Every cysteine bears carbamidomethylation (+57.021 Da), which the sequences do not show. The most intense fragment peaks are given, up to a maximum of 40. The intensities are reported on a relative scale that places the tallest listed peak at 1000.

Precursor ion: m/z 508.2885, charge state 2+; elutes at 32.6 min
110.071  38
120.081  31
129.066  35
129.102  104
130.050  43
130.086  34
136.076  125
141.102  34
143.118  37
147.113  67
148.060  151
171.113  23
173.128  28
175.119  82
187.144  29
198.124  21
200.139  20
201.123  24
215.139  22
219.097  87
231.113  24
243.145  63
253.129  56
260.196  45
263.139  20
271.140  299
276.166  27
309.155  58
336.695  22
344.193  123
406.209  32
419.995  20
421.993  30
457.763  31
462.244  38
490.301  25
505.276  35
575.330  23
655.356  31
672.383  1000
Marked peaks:
y1	175.119
y2	276.166
y3	462.244
y4	575.330
y5	672.383
y5++	336.695
y6++	457.763
b2	344.193
y5-NH3	655.356
Best match: TK[GG]PLWTR (0.99)
Chemical formula: C46H74N14O12; Precursor error: +1.4 ppm; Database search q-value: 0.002; Protein match: Heat shock protein 90 (A0A0F7SUB3); Position in protein: 239-245; Protein's organism: Phaffia rhodozyma; Precursor neutral mass: 1014.562 Da

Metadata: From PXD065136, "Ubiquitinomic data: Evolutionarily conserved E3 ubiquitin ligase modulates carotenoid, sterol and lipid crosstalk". The sample was sourced from Phaffia rhodozyma. Cleavage enzyme: trypsin. Instrument: Q Exactive HF-X; fragmentation: HCD.